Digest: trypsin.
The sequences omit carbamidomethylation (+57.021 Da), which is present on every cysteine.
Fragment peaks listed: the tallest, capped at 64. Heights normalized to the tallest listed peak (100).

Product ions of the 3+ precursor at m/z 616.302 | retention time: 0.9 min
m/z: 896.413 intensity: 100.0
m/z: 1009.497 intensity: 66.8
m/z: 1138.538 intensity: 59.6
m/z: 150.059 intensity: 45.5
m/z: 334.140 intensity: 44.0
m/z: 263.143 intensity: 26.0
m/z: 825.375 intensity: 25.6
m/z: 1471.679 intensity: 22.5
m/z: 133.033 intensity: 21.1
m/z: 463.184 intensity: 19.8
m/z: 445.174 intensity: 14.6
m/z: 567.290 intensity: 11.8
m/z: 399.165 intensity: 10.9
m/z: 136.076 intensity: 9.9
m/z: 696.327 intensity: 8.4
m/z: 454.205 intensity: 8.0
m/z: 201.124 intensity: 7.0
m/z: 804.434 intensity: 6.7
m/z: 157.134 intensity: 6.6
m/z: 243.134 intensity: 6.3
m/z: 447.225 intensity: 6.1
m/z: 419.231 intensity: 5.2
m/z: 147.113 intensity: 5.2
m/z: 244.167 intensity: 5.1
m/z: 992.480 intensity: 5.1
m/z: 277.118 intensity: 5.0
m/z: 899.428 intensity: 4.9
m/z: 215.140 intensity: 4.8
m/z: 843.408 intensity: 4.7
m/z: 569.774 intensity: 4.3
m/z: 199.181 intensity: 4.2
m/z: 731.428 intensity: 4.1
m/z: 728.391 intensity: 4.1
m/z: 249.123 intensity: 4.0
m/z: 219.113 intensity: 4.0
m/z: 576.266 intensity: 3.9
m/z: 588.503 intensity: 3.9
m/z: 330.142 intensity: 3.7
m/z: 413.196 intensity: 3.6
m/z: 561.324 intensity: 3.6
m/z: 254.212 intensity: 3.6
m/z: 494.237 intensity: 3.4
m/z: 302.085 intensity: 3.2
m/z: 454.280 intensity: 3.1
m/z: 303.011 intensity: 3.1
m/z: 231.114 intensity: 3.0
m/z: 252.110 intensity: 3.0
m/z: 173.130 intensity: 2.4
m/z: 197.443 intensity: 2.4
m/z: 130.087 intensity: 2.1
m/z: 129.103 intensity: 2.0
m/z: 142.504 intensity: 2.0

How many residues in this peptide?
16 residues.

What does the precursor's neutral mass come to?
Using (m/z − 1.00728) × 3, the mass is 1845.884 Da.

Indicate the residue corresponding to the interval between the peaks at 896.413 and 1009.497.
A gap of 113.084 fits leucine or isoleucine (L/I), residue mass 113.084.

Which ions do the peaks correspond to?
* 150.059 = y1
* 263.143 = y2
* 454.205 = b4
* 567.290 = b5
* 696.327 = b6
* 825.375 = b7
* 413.196 = b7++
* 896.413 = b8
* 1009.497 = b9
* 1138.538 = b10
* 569.774 = b10++
* 1471.679 = b13
* 992.480 = b9-NH3
* 215.140 = internal-IE-CO
* 219.113 = internal-FA
* 243.134 = internal-IE
* 249.123 = internal-EF-CO
* 252.110 = internal-HN
* 277.118 = internal-EF
* 334.140 = internal-FAD
* 447.225 = internal-FADI
* 463.184 = internal-EFAD
* 494.237 = internal-HNIE

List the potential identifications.
TTHNIEEAIEFADILM
Certainty: 0.99

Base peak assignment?
The peak at m/z 896.413 is assigned to b8, which represents the first 8 residues (TTHNIEEA), charge 1+.

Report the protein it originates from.
Aspartate carbamoyltransferase (pyrB, A0AAE5U823, Helicobacter pylori), residues 205 to 220.

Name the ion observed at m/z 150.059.
Ion: y1. m/z: 150.059. Corresponds to the last residue (M), charge 1+.

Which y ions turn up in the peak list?
y1 and y2.